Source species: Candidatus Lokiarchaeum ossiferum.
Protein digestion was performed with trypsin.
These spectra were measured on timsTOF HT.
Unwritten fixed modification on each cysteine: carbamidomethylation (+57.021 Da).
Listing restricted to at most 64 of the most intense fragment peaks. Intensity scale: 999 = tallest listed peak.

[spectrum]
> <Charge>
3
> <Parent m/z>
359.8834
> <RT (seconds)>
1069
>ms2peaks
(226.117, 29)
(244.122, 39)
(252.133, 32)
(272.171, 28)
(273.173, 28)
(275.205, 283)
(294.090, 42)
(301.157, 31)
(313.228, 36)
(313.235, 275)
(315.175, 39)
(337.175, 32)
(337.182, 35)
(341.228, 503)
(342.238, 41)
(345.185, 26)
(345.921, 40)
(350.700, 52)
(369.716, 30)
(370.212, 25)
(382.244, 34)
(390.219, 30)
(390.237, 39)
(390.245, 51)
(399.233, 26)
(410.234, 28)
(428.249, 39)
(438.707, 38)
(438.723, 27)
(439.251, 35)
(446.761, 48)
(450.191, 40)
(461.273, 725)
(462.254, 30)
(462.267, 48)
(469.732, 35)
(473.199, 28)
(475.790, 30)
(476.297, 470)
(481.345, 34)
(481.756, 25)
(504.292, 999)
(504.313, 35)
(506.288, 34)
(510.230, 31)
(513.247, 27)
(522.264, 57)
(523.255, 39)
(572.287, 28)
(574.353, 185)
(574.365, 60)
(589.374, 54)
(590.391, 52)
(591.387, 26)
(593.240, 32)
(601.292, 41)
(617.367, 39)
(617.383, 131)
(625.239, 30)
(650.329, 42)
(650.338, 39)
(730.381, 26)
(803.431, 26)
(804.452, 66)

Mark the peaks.
ion	m/z
y2 +KK	275.205
y3 +D	390.237
y4 +A	461.273
y5 +I	574.353
b3 +RAL	341.228
b4 +Y	504.292
b5 +I	617.383
b7 +AD	803.431
a3	313.235
a4	476.297
internal IADK	428.249

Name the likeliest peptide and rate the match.
RALYIADKK
Posterior probability: 98%

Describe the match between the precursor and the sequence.
The calculated m/z is 359.8854, so the error is -5.4 ppm.

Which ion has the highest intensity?
The ion observed at m/z 504.292 is b4. It represents the first 4 residues (RALY), charge 1+.